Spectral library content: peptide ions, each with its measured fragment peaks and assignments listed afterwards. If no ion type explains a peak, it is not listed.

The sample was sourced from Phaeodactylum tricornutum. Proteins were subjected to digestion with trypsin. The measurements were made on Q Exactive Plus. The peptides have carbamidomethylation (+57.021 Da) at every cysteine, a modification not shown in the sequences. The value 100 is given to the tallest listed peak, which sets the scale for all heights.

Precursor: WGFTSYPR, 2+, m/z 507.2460
  74.06   4 immonium T
  112.09   4 immonium R-NH3
  120.08   72 immonium F
  136.07   9 immonium Y
  158.09   3 y1-NH3
  159.09   100 immonium W
  175.12   11 y1
  244.11   22 b2
  255.14   30 y2-NH3
  272.17   21 y2
  418.21   4 y3-NH3
  435.23   9 y3
  522.26   26 y4
  623.31   33 y5
  809.39   3 y7-H2O
  827.40   53 y7
Posterior probability: 99%

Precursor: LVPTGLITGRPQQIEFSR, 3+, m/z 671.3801
  143.12   18 internal GL-CO
  158.09   7 y1-NH3
  159.08   6 internal TG
  169.13   8 internal VP-CO
  171.11   39 internal GL
  175.12   27 y1
  181.10   6 internal PT-H2O
  185.16   51 a2
  187.14   9 internal IT-CO
  197.13   10 internal VP
  199.11   22 internal PT
  213.16   23 b2
  214.15   6 internal QI-CO
  215.14   12 internal IT
  238.12   14 internal PTG-H2O
  242.15   9 internal QI
  256.13   20 internal PTG
  369.21   18 internal PTGL
  409.22   10 y3
  600.66   9 y16 3+
  609.32   18 y10 2+
  659.84   48 y11 2+
  716.38   56 y12 2+
  772.92   14 y13 2+
  801.44   100 y14 2+
  851.96   74 y15 2+
  891.98   7 y16-NH3 2+
  900.49   88 y16 2+
  1004.51   15 y8
Posterior probability: 99%

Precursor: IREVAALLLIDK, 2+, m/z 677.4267
  101.11   3 immonium K
  102.05   5 immonium E
  129.10   45 y1-H2O
  130.09   32 y1-NH3
  143.12   5 internal VA-CO
  147.11   60 y1
  157.13   4 internal AL-CO
  171.11   3 internal VA
  185.13   3 internal AL
  199.18   11 internal LL-CO
  201.12   6 internal EV-CO
  227.17   10 internal LL
  229.12   4 internal EV
  244.13   13 y2-H2O
  245.11   6 y2-NH3
  253.16   9 b2-NH3
  262.14   84 y2
  270.19   5 b2
  342.20   6 internal LID
  375.22   36 y3
  377.23   15 b7 2+
  382.21   3 b3-NH3
  433.77   16 b8 2+
  488.31   16 y4
  569.34   4 b5
  601.39   5 y5
  623.35   3 b6-NH3
  640.37   19 b6
  668.42   3 p-H2O 2+
  668.92   3 p-H2O 2+ iso1
  725.47   7 a7
  736.43   3 b7-NH3
  753.46   70 b7
  838.55   17 a8
  866.54   100 b8
  951.63   25 a9
  979.62   87 b9
  1064.71   17 a10
  1092.71   23 b10
  1207.73   27 b11
Posterior probability: 99%

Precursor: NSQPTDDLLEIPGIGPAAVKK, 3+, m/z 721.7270
  174.09   9 a2
  202.08   16 b2
  228.13   14 internal GIG
  275.21   8 y2
  312.13   10 b3-H2O
  330.14   17 b3
  429.16   24 internal PTDD
  469.29   33 y10 2+
  542.25   15 internal PTDDL
  613.40   11 y6
  655.33   11 internal PTDDLL
  670.42   19 y7
  840.53   13 y9
  871.38   9 b8
  937.58   100 y10
  1050.66   10 y11
  1179.71   9 y12
Posterior probability: 99%

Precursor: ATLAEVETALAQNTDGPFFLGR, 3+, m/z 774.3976
  173.09   21 b2
  175.12   19 y1
  183.08   7 internal AE-H2O
  185.13   25 internal LA
  200.10   12 internal AQ
  201.09   12 internal AE
  201.12   13 internal EV-CO
  229.12   11 internal EV
  232.14   31 y2
  243.11   8 internal QN
  268.17   49 b3-H2O
  286.18   20 b3
  314.17   11 internal LAE
  345.22   28 y3
  357.21   14 b4
  415.22   9 internal TLAE
  468.24   17 b5-H2O
  486.25   15 b5
  492.29   25 y4
  567.31   9 b6-H2O
  585.32   9 b6
  639.36   11 y5
  714.36   10 b7
  736.41   30 y6
  793.44   100 y7
  797.40   9 b8-H2O
  868.44   18 b9-H2O
  886.45   9 b9
  908.46   45 y8
  1009.51   30 y9
  1105.54   11 y10-H2O
  1106.53   18 y10-NH3
  1123.55   36 y10
  1234.59   16 y11-NH3
  1251.61   14 y11
  1304.64   9 y12-H2O
  1305.64   13 y12-NH3
  1322.64   15 y12
Posterior probability: 99%

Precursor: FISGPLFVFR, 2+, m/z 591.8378
  86.10   90 immonium L/I
  112.09   1 immonium R-NH3
  120.08   100 immonium F
  127.09   2 internal GP-CO
  145.06   1 internal SG
  155.08   3 internal GP
  158.09   2 y1-NH3
  173.13   2 internal IS-CO
  175.12   15 y1
  183.15   4 internal PL-CO
  201.12   3 internal IS
  211.14   3 internal PL
  219.15   1 internal FV-CO
  233.16   87 a2
  242.11   3 internal SGP
  247.14   1 internal FV
  261.16   14 b2
  268.17   2 internal GPL
  305.16   3 y2-NH3
  322.19   4 y2
  348.19   2 b3
  355.20   3 internal ISGP
  358.21   3 internal PLF
  389.73   3 y6 2+
  404.23   1 y3-NH3
  421.25   6 y3
  474.27   2 a5
  484.25   3 b5-H2O
  502.26   4 b5
  568.32   10 y4
  583.33   1 p-NH3 2+
  681.40   4 y5
  778.46   11 y6
  835.48   13 y7
  904.50   2 y8-H2O
  905.49   2 y8-NH3
  922.51   80 y8
  1035.60   3 y9
Posterior probability: 99%